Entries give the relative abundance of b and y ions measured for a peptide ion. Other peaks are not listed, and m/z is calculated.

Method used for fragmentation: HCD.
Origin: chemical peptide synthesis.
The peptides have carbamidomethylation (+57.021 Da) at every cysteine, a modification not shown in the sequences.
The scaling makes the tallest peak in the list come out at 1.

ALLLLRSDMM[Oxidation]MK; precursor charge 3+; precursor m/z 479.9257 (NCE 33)
• 147.113 → 0.25 (y1)
• 185.128 → 0.42 (b2)
• 213.098 → 0.01 (y3 2+)
• 278.153 → 0.18 (y2)
• 298.213 → 0.06 (b3)
• 425.189 → 0.03 (y3)
• 457.698 → 0.02 (y7 2+)
• 514.240 → 0.23 (y8 2+)
• 556.229 → 0.08 (y4)
• 570.782 → 0.54 (y9 2+)
• 627.324 → 1.00 (y10 2+)
• 671.256 → 0.01 (y5)
• 683.866 → 0.09 (y11 2+)
• 758.288 → 0.02 (y6)
• 1027.473 → 0.01 (y8)
• 1140.557 → 0.01 (y9)

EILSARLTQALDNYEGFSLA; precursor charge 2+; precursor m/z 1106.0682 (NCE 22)
• 290.171 → 0.10 (y3)
• 494.261 → 0.26 (y5)
• 623.304 → 0.35 (y6)
• 783.472 → 0.10 (b7)
• 786.367 → 0.27 (y7)
• 794.920 → 0.26 (b14 2+)
• 859.441 → 0.28 (b15 2+)
• 884.520 → 0.30 (b8)
• 887.952 → 0.53 (b16 2+)
• 900.410 → 0.11 (y8)
• 961.486 → 1.00 (b17 2+)
• 985.005 → 0.23 (y18 2+)
• 1005.002 → 0.88 (b18 2+)
• 1012.579 → 0.48 (b9)
• 1015.437 → 0.36 (y9)
• 1061.544 → 0.43 (b19 2+)
• 1083.616 → 0.27 (b10)
• 1196.700 → 0.81 (b11)
• 1199.558 → 0.15 (y11)
• 1311.727 → 0.26 (b12)
• 1425.770 → 0.12 (b13)
• 1588.833 → 0.15 (b14)
• 1717.875 → 0.25 (b15)

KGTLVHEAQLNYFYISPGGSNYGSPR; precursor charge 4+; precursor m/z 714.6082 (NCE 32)
• 175.119 → 0.09 (y1)
• 186.124 → 0.02 (b2)
• 272.172 → 0.08 (y2)
• 290.148 → 0.02 (y5 2+)
• 318.695 → 0.02 (b6 2+)
• 359.204 → 0.05 (y3)
• 383.216 → 0.03 (b7 2+)
• 397.888 → 0.03 (b11 3+)
• 416.225 → 0.25 (y4)
• 452.242 → 0.02 (b12 3+)
• 482.764 → 0.12 (b9 2+)
• 496.233 → 1.00 (y10 2+)
• 499.324 → 0.03 (b5)
• 539.306 → 0.14 (b10 2+)
• 539.749 → 0.23 (y11 2+)
• 579.289 → 0.17 (y5)
• 593.314 → 0.05 (b15 3+)
• 596.328 → 0.48 (b11 2+)
• 622.325 → 0.06 (b16 3+)
• 636.383 → 0.03 (b6)
• 677.859 → 0.72 (b12 2+)
• 693.331 → 0.14 (y6)
• 751.394 → 0.52 (b13 2+)
• 780.363 → 0.08 (y7)
• 832.925 → 0.25 (b14 2+)
• 836.462 → 0.05 (b8)
• 837.385 → 0.14 (y8)
• 894.406 → 0.32 (y9)
• 964.521 → 0.04 (b9)
• 991.459 → 0.68 (y10)
• 1077.605 → 0.04 (b10)
• 1078.491 → 0.25 (y11)
• 1354.711 → 0.03 (b12)
• 1501.780 → 0.03 (b13)

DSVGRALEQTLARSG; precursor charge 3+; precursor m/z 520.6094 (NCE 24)
• 163.071 → 0.02 (y2)
• 203.066 → 0.32 (b2)
• 252.150 → 0.06 (y5 2+)
• 258.132 → 0.01 (b5 2+)
• 293.651 → 0.02 (b6 2+)
• 302.135 → 0.05 (b3)
• 302.674 → 0.07 (y6 2+)
• 319.172 → 0.08 (y3)
• 350.193 → 0.05 (b7 2+)
• 359.156 → 0.01 (b4)
• 366.704 → 0.09 (y7 2+)
• 390.210 → 0.75 (y4)
• 414.714 → 0.15 (b8 2+)
• 431.225 → 0.03 (y8 2+)
• 478.743 → 0.17 (b9 2+)
• 503.294 → 0.70 (y5)
• 529.267 → 0.26 (b10 2+)
• 585.809 → 0.03 (b11 2+)
• 586.294 → 0.08 (b6)
• 601.336 → 0.03 (y11 2+)
• 604.341 → 0.61 (y6)
• 621.328 → 0.29 (b12 2+)
• 629.847 → 1.00 (y12 2+)
• 679.381 → 0.68 (y13 2+)
• 699.378 → 0.22 (b7)
• 722.897 → 0.02 (y14 2+)
• 732.400 → 0.18 (y7)
• 828.421 → 0.25 (b8)
• 861.442 → 0.05 (y8)
• 956.480 → 0.08 (b9)
• 1057.527 → 0.06 (b10)

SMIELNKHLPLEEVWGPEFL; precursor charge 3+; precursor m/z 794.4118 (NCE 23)
• 132.102 → 0.15 (y1)
• 219.080 → 0.07 (b2)
• 279.170 → 0.82 (y2)
• 461.206 → 0.07 (b4)
• 505.266 → 0.17 (y4)
• 562.287 → 0.21 (y5)
• 703.379 → 0.04 (b12 2+)
• 748.366 → 0.09 (y6)
• 767.900 → 0.06 (b13 2+)
• 817.435 → 0.34 (b14 2+)
• 910.474 → 0.34 (b15 2+)
• 938.985 → 0.47 (b16 2+)
• 961.015 → 0.06 (y16 2+)
• 987.511 → 0.04 (b17 2+)
• 1025.536 → 0.08 (y17 2+)
• 1052.033 → 1.00 (b18 2+)
• 1066.571 → 0.11 (b9)
• 1125.567 → 0.13 (b19 2+)

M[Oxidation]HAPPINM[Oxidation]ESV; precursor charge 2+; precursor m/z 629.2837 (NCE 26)
• 118.086 → 0.09 (y1)
• 205.118 → 0.48 (y2)
• 285.102 → 0.40 (b2)
• 332.168 → 0.02 (b6 2+)
• 356.139 → 0.88 (b3)
• 389.189 → 0.26 (b7 2+)
• 453.191 → 0.06 (b4)
• 462.707 → 1.00 (b8 2+)
• 481.196 → 0.13 (y4)
• 527.228 → 0.61 (b9 2+)
• 550.244 → 0.04 (b5)
• 570.744 → 0.53 (b10 2+)
• 595.239 → 0.29 (y5)
• 663.328 → 0.93 (b6)
• 708.323 → 0.02 (y6)
• 777.371 → 0.62 (b7)
• 805.376 → 0.08 (y7)
• 902.429 → 0.24 (y8)
• 924.407 → 0.31 (b8)
• 973.466 → 0.04 (y9)
• 1053.449 → 0.45 (b9)
• 1140.481 → 0.06 (b10)

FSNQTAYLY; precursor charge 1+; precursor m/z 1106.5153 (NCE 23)
• 235.108 → 0.01 (b2)
• 295.165 → 0.01 (y2)
• 349.151 → 0.02 (b3)
• 458.229 → 0.01 (y3)
• 477.209 → 0.16 (b4)
• 529.266 → 0.01 (y4)
• 578.257 → 0.23 (b5)
• 630.313 → 0.03 (y5)
• 649.294 → 0.48 (b6)
• 758.372 → 0.04 (y6)
• 812.357 → 0.73 (b7)
• 872.415 → 0.07 (y7)
• 925.441 → 1.00 (b8)
• 959.447 → 0.01 (y8)

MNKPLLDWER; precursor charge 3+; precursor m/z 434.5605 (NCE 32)
• 175.119 → 0.30 (y1)
• 245.624 → 0.01 (y3 2+)
• 246.091 → 0.05 (b2)
• 304.162 → 0.17 (y2)
• 374.186 → 0.02 (b3)
• 464.748 → 0.12 (y7 2+)
• 471.238 → 0.02 (b4)
• 490.241 → 0.74 (y3)
• 528.795 → 0.07 (y8 2+)
• 584.323 → 0.08 (b5)
• 585.817 → 0.02 (y9 2+)
• 605.268 → 0.79 (y4)
• 718.352 → 0.29 (y5)
• 831.436 → 0.15 (y6)
• 928.489 → 1.00 (y7)

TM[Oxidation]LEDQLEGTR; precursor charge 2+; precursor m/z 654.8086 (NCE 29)
• 175.119 → 0.07 (y1)
• 249.090 → 0.73 (b2)
• 276.167 → 0.03 (y2)
• 333.188 → 0.24 (y3)
• 362.174 → 0.17 (b3)
• 462.231 → 0.18 (y4)
• 491.217 → 0.05 (b4)
• 530.767 → 0.02 (y9 2+)
• 575.315 → 0.16 (y5)
• 604.285 → 0.05 (y10 2+)
• 606.244 → 0.03 (b5)
• 703.373 → 0.24 (y6)
• 734.303 → 0.01 (b6)
• 818.400 → 0.44 (y7)
• 847.387 → 0.01 (b7)
• 947.443 → 0.55 (y8)
• 976.429 → 0.01 (b8)
• 1060.527 → 1.00 (y9)
• 1207.562 → 0.01 (y10)